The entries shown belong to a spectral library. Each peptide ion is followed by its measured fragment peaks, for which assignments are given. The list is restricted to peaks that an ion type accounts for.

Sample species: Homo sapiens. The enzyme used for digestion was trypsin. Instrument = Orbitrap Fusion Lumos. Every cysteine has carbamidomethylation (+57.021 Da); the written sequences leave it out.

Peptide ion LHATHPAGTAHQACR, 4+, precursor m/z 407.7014
141.102	188	internal PA-CO
169.097	145	internal PA
175.119	260	y1
181.108	131	internal HA-CO
209.103	324	internal HA
223.155	199	a2
239.114	146	internal TH
251.150	589	b2
266.123	113	internal HQ
292.141	147	internal HAT-H2O
310.151	244	internal HAT
322.188	163	b3
335.149	162	y2
336.155	370	y5 2+
356.838	446	y10 3+
371.674	101	y6 2+
379.432	173	y14 4+
379.683	133	y14 4+ 13C
398.201	100	internal PAGTA
405.225	95	b4-H2O
423.235	86	b4
434.723	109	b9-H2O 2+
442.199	110	y8-NH3 2+
447.210	228	internal HATH
450.709	412	y8 2+
459.889	86	y13 3+
477.225	151	y9-H2O 2+
477.718	121	y9-NH3 2+
486.228	658	y9 2+
516.236	111	y4-H2O
525.748	132	y10-H2O 2+
532.300	126	a5
534.246	999	y4
542.287	99	b5-H2O
560.292	139	b5
671.304	428	y5
742.341	131	y6
900.408	286	y8
971.447	219	y9
1068.503	151	y10
Conf.: high, 99%

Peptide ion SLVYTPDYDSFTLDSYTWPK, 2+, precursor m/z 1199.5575
159.092	77	W immonium
173.128	717	a2
201.123	999	b2
213.087	203	internal PD
226.154	126	y2-H2O
235.144	176	internal VY-CO
237.124	83	internal YT-CO
244.165	669	y2
247.107	72	internal YT-H2O
263.139	186	internal VY
265.117	312	internal YT
282.181	71	b3-H2O
300.192	935	b3
314.136	85	internal TPD
346.176	170	internal VYT-H2O
364.187	209	internal VYT
376.152	95	internal PDY
430.245	144	y3
435.258	75	a4
463.255	116	b4
491.178	451	internal PDYD
531.290	137	y4
536.306	92	a5
546.285	111	b5-H2O
564.302	72	b5
694.353	64	y5
781.388	490	y6
896.415	314	y7
917.901	91	y15 2+
1009.500	181	y8
1110.544	289	y9
1257.607	189	y10
1344.646	300	y11
1459.664	245	y12
1622.756	153	y13
1737.763	111	y14
1817.810	110	y15-NH3
1834.806	931	y15
1935.860	131	y16
Conf.: high, 99%